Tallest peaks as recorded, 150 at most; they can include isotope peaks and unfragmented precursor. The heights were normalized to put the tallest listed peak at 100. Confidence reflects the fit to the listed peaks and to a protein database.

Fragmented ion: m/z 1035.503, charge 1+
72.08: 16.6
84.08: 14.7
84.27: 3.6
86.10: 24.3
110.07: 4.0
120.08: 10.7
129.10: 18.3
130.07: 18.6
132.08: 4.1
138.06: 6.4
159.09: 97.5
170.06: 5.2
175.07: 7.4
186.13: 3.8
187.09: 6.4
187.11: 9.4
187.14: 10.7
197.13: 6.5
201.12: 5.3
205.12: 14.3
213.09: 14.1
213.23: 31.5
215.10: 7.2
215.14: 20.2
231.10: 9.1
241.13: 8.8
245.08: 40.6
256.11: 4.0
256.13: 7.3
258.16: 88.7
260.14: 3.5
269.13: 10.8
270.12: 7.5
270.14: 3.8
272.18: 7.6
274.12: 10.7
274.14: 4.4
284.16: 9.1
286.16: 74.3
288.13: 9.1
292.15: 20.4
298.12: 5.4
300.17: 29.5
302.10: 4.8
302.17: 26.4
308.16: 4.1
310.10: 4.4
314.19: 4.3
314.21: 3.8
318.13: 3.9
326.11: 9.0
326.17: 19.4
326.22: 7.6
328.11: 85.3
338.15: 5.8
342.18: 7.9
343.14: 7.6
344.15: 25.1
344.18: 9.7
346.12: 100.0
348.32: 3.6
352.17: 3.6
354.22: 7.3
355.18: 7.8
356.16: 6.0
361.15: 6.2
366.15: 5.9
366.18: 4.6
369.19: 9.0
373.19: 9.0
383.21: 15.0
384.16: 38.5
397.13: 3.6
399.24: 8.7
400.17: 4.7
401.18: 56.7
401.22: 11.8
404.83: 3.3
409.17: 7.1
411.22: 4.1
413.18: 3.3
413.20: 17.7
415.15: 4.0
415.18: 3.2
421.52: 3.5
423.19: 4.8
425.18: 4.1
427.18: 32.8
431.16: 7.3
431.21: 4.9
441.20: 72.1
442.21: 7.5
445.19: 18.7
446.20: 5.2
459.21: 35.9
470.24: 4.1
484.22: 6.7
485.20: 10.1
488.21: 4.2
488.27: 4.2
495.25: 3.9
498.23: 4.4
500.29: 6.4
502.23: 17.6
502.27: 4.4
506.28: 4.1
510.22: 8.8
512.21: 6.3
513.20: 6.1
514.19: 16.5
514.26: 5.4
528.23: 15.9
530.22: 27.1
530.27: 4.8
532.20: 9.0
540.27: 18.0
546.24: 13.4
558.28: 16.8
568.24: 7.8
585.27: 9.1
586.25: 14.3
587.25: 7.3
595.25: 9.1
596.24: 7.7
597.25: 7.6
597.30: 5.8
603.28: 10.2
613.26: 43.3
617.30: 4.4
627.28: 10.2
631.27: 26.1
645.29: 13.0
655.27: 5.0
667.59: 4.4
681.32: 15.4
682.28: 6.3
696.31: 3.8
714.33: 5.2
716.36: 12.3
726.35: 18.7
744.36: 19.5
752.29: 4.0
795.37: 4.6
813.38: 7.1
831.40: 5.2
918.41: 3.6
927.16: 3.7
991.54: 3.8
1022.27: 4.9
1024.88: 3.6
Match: WVDETLSSV (99%)
Mods: none
Elemental formula: C46H70N10O17
Theoretical neutral mass: 1034.4920 Da
Intensity explained: 47%
Bond coverage: 6 of 8
Protein match: E3 ubiquitin-protein ligase UBR5 (UBR5, O95071)
Position in protein: 446-454
Precursor neutral mass: 1034.496 Da
Residues the ladder does not order: W1-V2, S8-V9
Ions assigned: 205.12 -> y2+ | 292.15 -> y3+ | 506.28 -> y5+ | 286.16 -> b2+ | 401.18 -> b3+ | 530.22 -> b4+ | 631.27 -> b5+ | 744.36 -> b6+ | 831.40 -> b7+ | 187.11 -> y2-H2O+ | 274.14 -> y3-H2O+ | 488.27 -> y5-H2O+ | 512.21 -> b4-H2O+ | 613.26 -> b5-H2O+ | 726.35 -> b6-H2O+ | 813.38 -> b7-H2O+ | 258.16 -> a2+ | 373.19 -> a3+ | 502.23 -> a4+ | 603.28 -> a5+ | 716.36 -> a6+ | 284.16 -> internal TLS-H2O | 302.17 -> internal TLS | 326.17 -> internal ETL-H2O | 328.11 -> internal DET-H2O | 344.15 -> internal VDE | 344.18 -> internal ETL | 346.12 -> internal DET | 431.21 -> internal ETLS | 445.19 -> internal VDET | 459.21 -> internal DETL | 72.08 -> imm V | 86.10 -> imm L/I | 159.09 -> imm W

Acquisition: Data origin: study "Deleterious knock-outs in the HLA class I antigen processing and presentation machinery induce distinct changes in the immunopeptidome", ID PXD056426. Sample organism: Homo sapiens. The sample: strain: HAP1; material: cultured cells; extract: HLA class I immunopeptides (W6/32 immunoprecipitation). No protease was added before measurement. Acquisition: HCD on Q Exactive HF.